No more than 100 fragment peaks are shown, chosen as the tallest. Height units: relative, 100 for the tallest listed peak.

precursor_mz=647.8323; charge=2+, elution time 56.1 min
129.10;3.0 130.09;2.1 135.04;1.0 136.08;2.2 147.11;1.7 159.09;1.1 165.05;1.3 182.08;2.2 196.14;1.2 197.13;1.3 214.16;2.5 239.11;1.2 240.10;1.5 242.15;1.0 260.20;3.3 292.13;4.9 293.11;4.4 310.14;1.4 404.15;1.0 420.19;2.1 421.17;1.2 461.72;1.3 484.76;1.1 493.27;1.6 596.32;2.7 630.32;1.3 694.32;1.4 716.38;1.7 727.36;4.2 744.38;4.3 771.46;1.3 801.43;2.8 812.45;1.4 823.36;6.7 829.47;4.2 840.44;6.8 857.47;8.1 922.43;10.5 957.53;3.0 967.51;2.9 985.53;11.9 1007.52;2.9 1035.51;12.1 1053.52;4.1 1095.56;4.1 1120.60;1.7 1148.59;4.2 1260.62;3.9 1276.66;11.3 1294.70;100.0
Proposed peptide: QISRQMIQQY (99%)
Elemental formula: C55H91N17O17S; Monoisotopic mass: 1293.6500 Da; Error: +0.1 ppm; Explained intensity: 37%; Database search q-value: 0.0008; Protein: Chromodomain-helicase-DNA-binding protein 6 (CHD6, Q8TD26)
Explained peaks: 1035.51 -> y8-H2O+ | 985.53 -> b8+ | 857.47 -> b7+ | 840.44 -> b7-NH3+ | 292.13 -> y2-H2O+ | 293.11 -> y2-NH3+ | 744.38 -> b6+ | 829.47 -> a7+ | 727.36 -> b6-NH3+ | 1148.59 -> y9-H2O+ | 1053.52 -> y8+ | 1095.56 -> b9-H2O+ | 957.53 -> a8+ | 967.51 -> b8-H2O+ | 596.32 -> b5-NH3+ | 214.16 -> a2+ | 136.08 -> immonium Y | 182.08 -> y1+ | 420.19 -> y3-H2O+ | 716.38 -> a6+ | 493.27 -> b8++ | 310.14 -> y2+ | 421.17 -> y3-NH3+ | 484.76 -> b8-NH3++ | 242.15 -> b2+

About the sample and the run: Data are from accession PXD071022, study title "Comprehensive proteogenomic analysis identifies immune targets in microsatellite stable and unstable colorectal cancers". organism=Homo sapiens. Experimental condition: material: primary tumor tissue (colon); clinical group: colorectal adenocarcinoma; extract: HLA class I peptides (W6/32 immunoprecipitation). The analysis was done without digesting the sample with a protease. The data come from Orbitrap Ascend.